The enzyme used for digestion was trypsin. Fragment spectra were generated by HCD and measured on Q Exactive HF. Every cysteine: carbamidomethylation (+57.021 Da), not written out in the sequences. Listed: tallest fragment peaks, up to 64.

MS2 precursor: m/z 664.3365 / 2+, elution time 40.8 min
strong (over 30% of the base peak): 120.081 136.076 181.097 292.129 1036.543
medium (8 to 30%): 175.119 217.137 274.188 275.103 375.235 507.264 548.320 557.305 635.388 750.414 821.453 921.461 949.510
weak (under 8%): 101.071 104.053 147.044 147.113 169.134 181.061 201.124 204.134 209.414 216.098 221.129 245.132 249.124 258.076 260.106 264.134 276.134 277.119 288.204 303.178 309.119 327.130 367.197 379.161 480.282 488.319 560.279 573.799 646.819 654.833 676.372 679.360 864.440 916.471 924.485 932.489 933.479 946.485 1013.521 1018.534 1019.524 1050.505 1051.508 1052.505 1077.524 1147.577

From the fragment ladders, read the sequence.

The 2+ precursor ion, m/z 664.3365, has neutral mass 1326.658 Da.

y ions in order from the C-terminus, measured from water plus a proton (19.018):
y1 175.119: +156.101 = R
y2 288.204: +113.085 = L/I
y3 375.235: +87.031 = S
y4 488.319: +113.084 = L/I
y5 635.388: +147.069 = F
y6 750.414: +115.026 = D
y7 821.453: +71.039 = A
y8 949.510: +128.057 = Q
y9 1036.543: +87.033 = S
Difference between MH+ and the last y ion: 291.12 = perhaps Q + Y (order unknown)

Reading from the N-terminal end, the b series starts at a proton (1.007):
b2 292.129: +291.122 = perhaps Q + Y (order unknown)
b3 379.161: +87.032 = S

That gives [gap 291.122]SQADFLSLR; these steps do not settle the rest. Leu and Ile weigh the same, so both are written L.

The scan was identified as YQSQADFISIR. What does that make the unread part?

YQ weighs 291.122, for the gap of 291.122.
Its calculated mass is 1326.657 Da, and the precursor gives 1326.658.

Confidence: very high, 99%
Assignments: 101.071: Imm-Q, 120.081: Imm-F, 136.076: Imm-Y, 175.119: y1, 201.124: int IS, 216.098: int QS, 264.134: a2, 275.103: b2-17, 288.204: y2, 292.129: b2, 367.197: y6-17(2+), 375.235: y3, 379.161: b3, 488.319: y4, 573.799: y10-18(2+), 635.388: y5, 750.414: y6, 821.453: y7, 932.489: y8-17, 949.510: y8, 1018.534: y9-18, 1019.524: y9-17, 1036.543: y9, 1147.577: y10-17
Further peaks fit a co-eluting peptide: AGFEGGQMPLYR, 2+, precursor 663.32. Ions: 276.134: b3, 548.320: y4, 679.360: y5, 864.440: y7, 921.461: y8, 1050.505: y9